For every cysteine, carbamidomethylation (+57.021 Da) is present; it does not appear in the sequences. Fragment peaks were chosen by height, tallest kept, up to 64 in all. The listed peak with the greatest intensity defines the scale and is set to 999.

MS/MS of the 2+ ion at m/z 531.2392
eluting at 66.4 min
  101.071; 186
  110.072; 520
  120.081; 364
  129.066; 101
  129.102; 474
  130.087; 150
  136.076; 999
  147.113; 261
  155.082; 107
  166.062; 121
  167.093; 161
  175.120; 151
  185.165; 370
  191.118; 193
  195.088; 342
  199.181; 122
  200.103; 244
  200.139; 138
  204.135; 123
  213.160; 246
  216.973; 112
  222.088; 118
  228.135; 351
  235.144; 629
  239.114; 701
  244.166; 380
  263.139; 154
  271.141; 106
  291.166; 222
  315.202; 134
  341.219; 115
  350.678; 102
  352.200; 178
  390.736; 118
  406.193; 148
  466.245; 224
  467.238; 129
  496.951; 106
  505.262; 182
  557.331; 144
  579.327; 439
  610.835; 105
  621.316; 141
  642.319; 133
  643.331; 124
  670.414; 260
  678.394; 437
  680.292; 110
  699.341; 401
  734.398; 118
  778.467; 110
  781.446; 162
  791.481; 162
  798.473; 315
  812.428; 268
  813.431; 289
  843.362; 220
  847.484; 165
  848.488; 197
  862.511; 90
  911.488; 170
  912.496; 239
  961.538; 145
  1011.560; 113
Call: AFYNDFER 90%
Mods: none | Chemical formula: C49H64N12O15 | Monoisotopic mass: 1060.4614 Da | Bond coverage: 3 of 7 | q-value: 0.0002 | From protein: Polyunsaturated fatty acid 5-lipoxygenase (Alox5, P48999) | Position in protein: 41-48 | Precursor neutral mass: 1060.464 Da | Order not fixed by the main ion series: A1-F2, N4-E7
Ion assignments: Y immonium 136.076, F immonium 120.081, y6 843.362, a2 191.118, y1 175.120, y5 680.292

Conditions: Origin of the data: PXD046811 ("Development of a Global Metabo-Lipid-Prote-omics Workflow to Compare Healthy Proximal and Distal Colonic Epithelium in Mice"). The origin of the sample is Mus musculus. Recorded for this sample: genotype: wild type; health: healthy. For digestion, trypsin was used. The instrument in this experiment was Q Exactive HF-X; ions were fragmented by HCD.